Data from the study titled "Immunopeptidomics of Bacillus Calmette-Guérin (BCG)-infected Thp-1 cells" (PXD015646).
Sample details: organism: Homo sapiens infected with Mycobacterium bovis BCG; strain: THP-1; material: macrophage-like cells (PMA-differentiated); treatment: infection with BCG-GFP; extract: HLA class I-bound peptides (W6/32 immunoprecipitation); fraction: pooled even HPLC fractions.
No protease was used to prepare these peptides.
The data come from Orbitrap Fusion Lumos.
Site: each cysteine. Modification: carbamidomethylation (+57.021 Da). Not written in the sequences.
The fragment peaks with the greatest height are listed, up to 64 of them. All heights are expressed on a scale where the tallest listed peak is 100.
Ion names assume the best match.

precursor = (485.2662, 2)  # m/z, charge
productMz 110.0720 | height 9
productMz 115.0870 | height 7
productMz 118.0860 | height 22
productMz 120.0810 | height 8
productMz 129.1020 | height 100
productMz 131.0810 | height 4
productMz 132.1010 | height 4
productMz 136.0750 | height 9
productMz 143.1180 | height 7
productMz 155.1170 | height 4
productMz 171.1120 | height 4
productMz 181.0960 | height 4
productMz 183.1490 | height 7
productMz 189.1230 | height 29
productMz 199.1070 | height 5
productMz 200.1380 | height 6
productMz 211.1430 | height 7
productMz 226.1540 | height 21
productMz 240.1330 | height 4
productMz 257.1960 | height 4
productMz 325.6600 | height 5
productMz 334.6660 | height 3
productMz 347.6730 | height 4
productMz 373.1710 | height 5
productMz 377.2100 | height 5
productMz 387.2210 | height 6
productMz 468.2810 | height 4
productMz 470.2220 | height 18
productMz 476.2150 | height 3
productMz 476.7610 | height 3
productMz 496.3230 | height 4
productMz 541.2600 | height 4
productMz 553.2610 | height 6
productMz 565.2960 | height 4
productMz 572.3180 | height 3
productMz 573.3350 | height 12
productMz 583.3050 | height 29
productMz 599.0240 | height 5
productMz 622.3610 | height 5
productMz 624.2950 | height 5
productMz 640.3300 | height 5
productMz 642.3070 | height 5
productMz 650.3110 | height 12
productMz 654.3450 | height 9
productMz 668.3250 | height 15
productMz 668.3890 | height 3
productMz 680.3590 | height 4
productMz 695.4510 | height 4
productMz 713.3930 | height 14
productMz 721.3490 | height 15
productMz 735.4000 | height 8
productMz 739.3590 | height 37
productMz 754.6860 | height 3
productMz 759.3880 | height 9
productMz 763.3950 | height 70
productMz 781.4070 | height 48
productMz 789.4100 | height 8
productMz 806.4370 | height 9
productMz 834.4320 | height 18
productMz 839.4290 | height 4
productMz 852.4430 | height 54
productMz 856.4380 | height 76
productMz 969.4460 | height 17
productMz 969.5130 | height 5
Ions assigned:
ion	m/z
y1+ +V	118.0860
y2+ +A	189.1230
y4+ +PT	387.2210
y7+ +KED	759.3880
y8+ +P	856.4380
b2+ +LP	211.1430
b4+ +KE	468.2810
b5+ +D	583.3050
b6+ +P	680.3590
b7+ +T	781.4070
b8+ +A	852.4430
y2-H2O+	171.1120
b5-H2O+	565.2960
b7-H2O+	763.3950
b8-H2O+	834.4320
a2+	183.1490
PT-H2O internal	181.0960
PT internal	199.1070
PK internal	226.1540
KED internal	373.1710
PKED internal	470.2220
PKEDPT internal	668.3250
First choice: LPKEDPTAV (0.99)
Molecular formula: C43H72N10O15; Calculated mass: 968.5179 Da; Precursor error: -0.0 ppm; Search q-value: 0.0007; From protein: Coatomer subunit gamma-1 (COPG1, Q9Y678); Neutral mass: 968.518 Da; Order not fixed by the main ion series: K3-E4